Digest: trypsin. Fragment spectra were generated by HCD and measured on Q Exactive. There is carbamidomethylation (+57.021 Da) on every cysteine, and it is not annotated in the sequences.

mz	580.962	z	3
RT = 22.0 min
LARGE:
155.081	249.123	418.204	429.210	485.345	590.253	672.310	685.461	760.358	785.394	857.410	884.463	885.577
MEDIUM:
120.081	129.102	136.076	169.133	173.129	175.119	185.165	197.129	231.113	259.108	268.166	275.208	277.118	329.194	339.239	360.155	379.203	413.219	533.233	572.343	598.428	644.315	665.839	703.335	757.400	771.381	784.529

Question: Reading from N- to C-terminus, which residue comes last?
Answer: Arginine, symbol R.

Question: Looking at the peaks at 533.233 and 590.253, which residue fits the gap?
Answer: Measured gap 57.020 versus residue mass 57.021: a match to glycine (G).

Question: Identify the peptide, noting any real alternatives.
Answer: LNSHGYIVPGLGDAGDR
Probability: 99%

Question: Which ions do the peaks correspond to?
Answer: 175.119 = y1, 418.204 = y4, 533.233 = y5, 590.253 = y6, 703.335 = y7, 760.358 = y8, 857.410 = y9, 429.210 = y9++, 672.310 = b6, 785.394 = b7, 884.463 = b8, 644.315 = a6, 757.400 = a7, 155.081 = int PG, 169.133 = int VP-CO, 197.129 = int VP, 268.166 = int PGL, 136.076 = immonium Y

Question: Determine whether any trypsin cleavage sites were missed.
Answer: No missed cleavages.

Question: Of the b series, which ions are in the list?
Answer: b6, b7 and b8.

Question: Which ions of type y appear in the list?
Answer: y1, y4, y5, y6, y7, y8 and y9.

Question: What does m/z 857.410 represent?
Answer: The peak at m/z 857.410 is the ion y9, which here means the last 9 residues (PGLGDAGDR), charge 1+.